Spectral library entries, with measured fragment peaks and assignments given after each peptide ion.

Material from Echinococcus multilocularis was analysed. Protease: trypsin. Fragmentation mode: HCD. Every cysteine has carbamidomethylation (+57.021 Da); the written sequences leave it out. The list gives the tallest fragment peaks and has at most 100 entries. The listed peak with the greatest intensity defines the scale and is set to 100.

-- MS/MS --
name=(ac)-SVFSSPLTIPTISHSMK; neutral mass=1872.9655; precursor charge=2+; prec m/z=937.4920
M/Z;int;annotation
129.066;3;
129.102;5;y1-H2O
130.087;3;y1-NH3
136.076;3;
141.102;3;
143.118;3;
147.113;4;y1
157.098;2;SP-CO internal
171.113;2;
173.129;5;
175.119;4;
183.113;4;
183.149;10;PL-CO internal
185.092;3;SP internal
186.088;2;
187.145;6;LT-CO internal
201.124;5;a2
211.084;3;
211.108;62;b2-H2O
211.142;10;PL internal
213.087;4;
215.139;4;LT internal
216.098;2;
217.098;5;FS-H2O internal
219.149;2;VF-CO internal
225.098;5;SH internal
229.118;38;b2
235.108;7;FS internal
247.144;3;VF internal
268.166;2;
272.170;5;
280.165;4;SPL-H2O internal
284.124;3;
294.180;24;PLT-H2O internal
298.175;3;SPL internal
302.635;11;
302.676;3;
304.128;11;
312.192;17;PLT internal
316.129;2;
316.165;14;VFS-H2O internal
334.176;4;VFS internal
348.191;11;a3
355.198;2;
358.178;2;b3-H2O
365.186;7;y3
376.186;35;b3
379.271;4;
381.212;8;
397.283;2;
399.224;6;SPLT internal
407.265;10;
425.275;6;PLTI internal
427.200;2;
445.207;34;b4-H2O
450.232;2;
450.733;2;y8²⁺
463.219;8;b4
468.242;4;
484.241;3;y4-H2O
486.258;2;
494.299;3;
502.246;8;y4
508.291;3;
514.230;5;
518.266;4;
532.239;20;b5-H2O
536.282;6;PTISH internal
546.242;3;
561.302;8;
589.276;19;y5
605.308;4;
623.310;6;PTISHS internal
629.293;3;b6-H2O
662.863;3;y12²⁺
702.360;4;y6
736.341;4;
754.353;5;
763.364;5;
772.366;4;
803.410;3;y7
818.404;2;
882.450;12;y8-H2O
900.461;100;y8
910.442;4;
988.512;2;
1013.545;16;y9
1017.728;2;
1047.577;2;
1114.588;15;y10
1172.584;5;
1173.593;6;
1178.607;3;
1227.667;4;y11
1306.698;4;y12-H2O
1313.242;2;
1324.729;33;y12
1411.752;5;y13
1412.777;3;
1498.785;5;y14
Confidence: firm

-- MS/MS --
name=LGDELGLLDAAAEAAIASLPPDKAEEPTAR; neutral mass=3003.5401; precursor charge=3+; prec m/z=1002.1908
M/Z;int;annotation
215.139;3;EL-CO internal
225.123;2;EL-H2O internal
227.103;3;EP internal
227.175;4;LL internal
239.175;3;
243.135;5;EL internal
245.077;8;DE internal
258.108;3;DAA internal
272.123;5;AAE internal
283.144;4;
284.196;6;LGL internal
286.140;19;b3
300.155;4;ELG internal
302.098;12;GDE internal
302.627;3;
302.671;4;
325.150;3;
341.145;4;
343.161;7;y6-NH3²⁺
352.150;5;
354.203;3;
358.161;6;DEL internal
367.240;4;
369.177;6;
370.163;4;
387.188;8;y7²⁺
395.227;4;SLPP internal
397.171;6;b4-H2O
399.224;3;GLLD internal
413.238;3;ELGL internal
414.196;4;
415.182;20;b4
438.232;8;PPDK internal
444.258;14;y4
454.193;3;
456.243;4;
458.188;3;
472.204;4;
482.261;4;
483.247;13;
485.230;4;
500.273;8;a5
525.271;3;
527.284;4;
528.268;6;b5
529.219;5;
539.280;3;
540.266;5;
541.290;3;
557.286;6;y10²⁺
567.276;6;b6-H2O
571.271;2;
573.299;7;y5
585.287;9;b6
596.325;6;
598.317;4;
600.261;10;
605.807;26;y11²⁺
642.311;3;
653.357;4;
670.368;7;
680.367;5;b7-H2O
698.375;9;b7
713.347;11;
714.341;4;
741.383;5;y14²⁺
756.388;3;
773.371;5;y7
784.386;3;
798.431;3;
799.459;3;
811.450;3;b8
812.413;3;
826.423;5;
868.954;3;y17²⁺
869.469;3;
883.453;5;y8-H2O
897.466;2;
901.474;15;y8
969.004;5;y19²⁺
996.521;3;precursor-NH3³⁺
1004.516;4;y20²⁺
1016.502;4;y9
1040.037;5;y21²⁺
1097.553;9;y22²⁺
1113.553;8;y10
1154.100;9;y23²⁺
1155.078;5;
1192.589;2;y11-H2O
1193.569;4;y11-NH3
1210.606;100;y11
1239.151;8;y25²⁺
1268.626;2;b13
1323.693;9;y12
1410.719;18;b15
1481.760;20;y14
1483.743;3;
1594.860;6;b17
1595.815;3;
1665.872;5;y16
Confidence: firm

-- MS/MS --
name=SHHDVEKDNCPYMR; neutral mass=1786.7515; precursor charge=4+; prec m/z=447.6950
M/Z;int;annotation
129.102;38;
130.050;4;
130.087;6;
133.043;24;immonium C(cam)
136.076;31;immonium Y
147.113;8;
149.024;6;
149.045;7;
158.093;10;y1-NH3
166.062;5;
167.093;4;
174.070;9;
175.119;44;y1
181.582;5;b3²⁺
183.113;8;
187.107;6;
197.103;4;a2
198.124;4;
201.124;6;
203.104;8;
208.072;10;
209.108;4;
216.115;30;
219.113;5;
222.655;4;
225.098;49;b2
228.136;4;
233.128;13;PY-CO internal
239.096;10;b4²⁺
240.133;6;
246.126;4;
253.092;15;HD internal
261.124;11;PY internal
267.116;7;
274.633;14;
275.130;8;y4-NH3²⁺
283.642;19;y4²⁺
288.629;6;b5²⁺
289.132;16;y2-NH3
302.625;7;
302.665;9;
306.159;46;y2
313.150;9;
329.182;5;
343.016;12;
344.145;14;b3-H2O
352.161;5;HDV internal
353.151;9;b6²⁺
359.030;5;
360.029;7;
360.500;5;
361.026;37;
362.157;8;b3
363.496;6;
369.173;4;
372.155;5;
387.487;7;
392.160;4;PYM internal
393.160;8;
400.183;10;
418.195;9;
431.089;4;
434.188;4;
440.174;5;
452.198;7;y3-NH3
454.771;5;
455.261;8;
463.774;4;
465.705;5;b8-H2O²⁺
469.222;53;y3
471.216;4;
474.711;13;b8²⁺
477.185;31;b4
481.207;7;HDVE internal
488.225;5;
513.305;12;
522.287;5;
523.220;5;b9-NH3²⁺
531.277;4;
531.734;8;b9²⁺
533.281;18;
533.995;4;
540.251;10;
548.255;5;a5
549.252;12;y4-NH3
550.248;4;
558.240;4;b5-H2O
566.275;100;y4
568.823;5;
569.330;5;
576.251;10;b5
577.832;5;
587.388;6;
590.795;18;
620.309;4;
705.295;13;b6
706.308;8;
838.365;5;
955.378;6;y7
1118.974;4;
Confidence: firm

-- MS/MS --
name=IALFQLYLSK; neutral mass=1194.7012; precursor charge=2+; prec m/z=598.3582
M/Z;int;annotation
84.045;5;immonium Q-NH3
84.081;8;immonium K-NH3
86.097;100;immonium L/I
87.056;1;
101.071;6;immonium Q
102.056;3;
104.053;2;
105.066;1;
110.072;5;
116.071;1;
120.081;29;immonium F
129.102;13;y1-H2O
130.066;1;
130.086;5;y1-NH3
136.076;11;immonium Y
143.118;2;
147.113;8;y1
157.134;32;a2
159.091;3;
165.102;2;
171.114;2;
173.129;3;LS-CO internal
175.119;4;
183.077;2;
183.150;1;
185.128;42;b2
187.144;1;
197.129;2;
199.181;3;
201.123;4;LS internal
214.156;1;QL-CO internal
215.140;2;
216.134;3;y2-H2O
227.175;2;
233.165;11;LF-CO internal
234.145;13;y2
235.109;1;
242.151;4;QL internal
249.159;3;LY-CO internal
253.190;3;
261.160;4;LF internal
270.110;2;
276.134;11;FQ internal
277.157;4;LY internal
278.156;1;
287.176;1;
298.212;6;b3
302.650;6;
332.198;1;ALF internal
341.148;2;
344.196;1;
347.229;9;y3
349.173;2;
364.188;1;YLS internal
388.190;2;
389.218;12;LFQ internal
390.229;3;
405.213;4;QLY internal
460.256;2;ALFQ internal
501.273;2;
502.304;3;LFQL internal
510.293;12;y4
518.303;1;
524.294;1;
552.281;3;FQLY internal
573.345;2;b5
620.346;2;
623.377;8;y5
637.370;1;
665.368;3;
733.430;2;y6-H2O
734.409;5;y6-NH3
736.408;1;
751.435;8;y6
898.505;11;y7
1011.586;5;y8
1082.629;4;y9
Confidence: firm

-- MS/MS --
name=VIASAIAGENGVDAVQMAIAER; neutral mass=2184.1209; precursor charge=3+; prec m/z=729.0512
M/Z;int;annotation
157.097;5;GV internal
157.133;9;IA-CO internal
158.092;5;y1-NH3
159.076;8;AS internal
159.091;5;
166.061;6;
167.082;11;
171.113;11;AV internal
173.128;7;
175.119;43;y1
181.108;8;
183.150;6;
185.092;8;
185.129;10;IA internal
185.165;62;a2
187.072;13;GE internal
187.144;5;
192.077;12;
200.139;13;VQ-CO internal
201.123;8;
203.086;5;MA internal
209.104;43;
212.103;12;ASA-H2O internal
213.160;43;b2
228.134;16;VQ internal
230.113;7;ASA internal
249.160;5;
253.092;5;
258.108;5;AGE internal
260.106;5;QM internal
271.140;5;NGV internal
272.123;7;GVD internal
272.160;8;IAS internal
280.165;5;y5²⁺
284.197;12;b3
286.139;6;VDA internal
302.657;18;
304.161;13;y2
306.120;8;
311.170;6;
315.202;6;
324.130;40;
325.186;11;
329.180;8;
331.142;6;QMA internal
343.199;14;IASA internal
353.219;14;b4-H2O
358.173;7;y3-NH3
367.195;5;
371.229;7;b4
375.198;41;y3
385.206;5;VDAV internal
386.169;8;NGVD internal
394.173;6;
400.709;9;y7-H2O²⁺
409.219;6;
418.265;6;
424.256;18;b5-H2O
429.173;6;
437.214;14;
442.268;27;b5
445.173;5;
456.278;5;
483.218;6;
488.283;38;y4
495.293;6;
513.301;7;
516.280;5;
537.340;5;b6-H2O
555.353;19;b6
559.320;57;y5
584.286;7;
626.243;7;
626.368;9;
627.359;7;
643.267;14;
662.388;44;
690.360;66;y6
711.393;6;
740.393;6;
771.357;6;
800.404;11;y7-H2O
801.395;18;y7-NH3
818.418;100;y7
827.398;5;
869.456;11;
870.442;7;
872.529;22;
891.462;6;
917.486;30;y8
922.492;7;
979.520;6;
983.515;19;b11
988.524;24;y9
1019.594;11;
1020.583;9;
1103.552;60;y10
1247.694;7;
1259.626;8;
1499.713;5;
Confidence: firm